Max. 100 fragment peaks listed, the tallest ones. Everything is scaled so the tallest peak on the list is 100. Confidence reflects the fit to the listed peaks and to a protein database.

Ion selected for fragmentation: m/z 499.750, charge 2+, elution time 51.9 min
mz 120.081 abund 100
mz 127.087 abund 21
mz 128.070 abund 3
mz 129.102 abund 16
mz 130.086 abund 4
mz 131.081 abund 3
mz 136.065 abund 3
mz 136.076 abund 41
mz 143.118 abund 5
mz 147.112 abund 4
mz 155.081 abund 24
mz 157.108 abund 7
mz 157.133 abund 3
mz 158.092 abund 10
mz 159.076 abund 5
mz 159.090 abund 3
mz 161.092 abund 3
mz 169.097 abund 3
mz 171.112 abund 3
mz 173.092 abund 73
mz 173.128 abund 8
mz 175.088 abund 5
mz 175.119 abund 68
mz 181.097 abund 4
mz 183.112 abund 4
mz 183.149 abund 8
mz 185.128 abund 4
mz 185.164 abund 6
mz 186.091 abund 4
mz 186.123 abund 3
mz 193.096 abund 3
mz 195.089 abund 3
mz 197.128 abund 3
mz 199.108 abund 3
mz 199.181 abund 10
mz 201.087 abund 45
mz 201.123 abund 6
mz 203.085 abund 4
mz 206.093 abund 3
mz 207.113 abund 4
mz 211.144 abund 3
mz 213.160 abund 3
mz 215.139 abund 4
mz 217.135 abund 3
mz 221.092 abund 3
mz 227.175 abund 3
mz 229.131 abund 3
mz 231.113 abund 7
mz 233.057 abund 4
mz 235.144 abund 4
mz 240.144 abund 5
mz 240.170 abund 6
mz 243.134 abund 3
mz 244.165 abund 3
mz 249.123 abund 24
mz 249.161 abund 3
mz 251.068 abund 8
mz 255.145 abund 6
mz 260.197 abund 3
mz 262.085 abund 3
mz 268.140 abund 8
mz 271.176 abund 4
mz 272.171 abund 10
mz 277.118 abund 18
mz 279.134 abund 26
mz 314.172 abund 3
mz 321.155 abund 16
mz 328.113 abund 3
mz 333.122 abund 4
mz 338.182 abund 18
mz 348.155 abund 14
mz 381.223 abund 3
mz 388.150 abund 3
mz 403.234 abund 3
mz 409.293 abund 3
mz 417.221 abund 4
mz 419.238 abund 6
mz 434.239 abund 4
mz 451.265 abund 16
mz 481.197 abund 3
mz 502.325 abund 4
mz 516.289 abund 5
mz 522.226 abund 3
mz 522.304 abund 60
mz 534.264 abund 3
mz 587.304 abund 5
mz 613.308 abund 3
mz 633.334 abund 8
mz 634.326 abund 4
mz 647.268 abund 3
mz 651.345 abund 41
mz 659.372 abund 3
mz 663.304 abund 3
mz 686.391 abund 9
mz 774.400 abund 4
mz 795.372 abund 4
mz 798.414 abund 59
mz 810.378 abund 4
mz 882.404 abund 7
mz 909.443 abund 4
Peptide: AEFEALYR
Estimated confidence: 99%
Formula: C46H67N11O14; Explained intensity: 62%; Protein match: Cilia- and flagella-associated protein 206 (PTSG_04210, F2U6X0); Location: 124-131; Stretches of unproven order: A1-E2
Fragment ions: 120.08 -> immonium F; 136.08 -> immonium Y; 157.11 -> y1-H2O; 157.13 -> internal-AL-CO; 158.09 -> y1-NH3; 173.09 -> a2; 175.12 -> y1; 185.13 -> internal-AL; 201.09 -> b2; 249.12 -> internal-EF-CO; 277.12 -> internal-EF; 314.17 -> internal-EAL; 321.16 -> y2-NH3; 338.18 -> y2; 348.16 -> b3; 434.24 -> y3-NH3; 451.27 -> y3; 522.30 -> y4; 633.33 -> y5-H2O; 651.35 -> y5; 798.41 -> y6; 909.44 -> y7-H2O

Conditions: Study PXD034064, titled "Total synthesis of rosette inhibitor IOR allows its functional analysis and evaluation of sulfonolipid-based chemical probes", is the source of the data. The proteins had been digested by trypsin.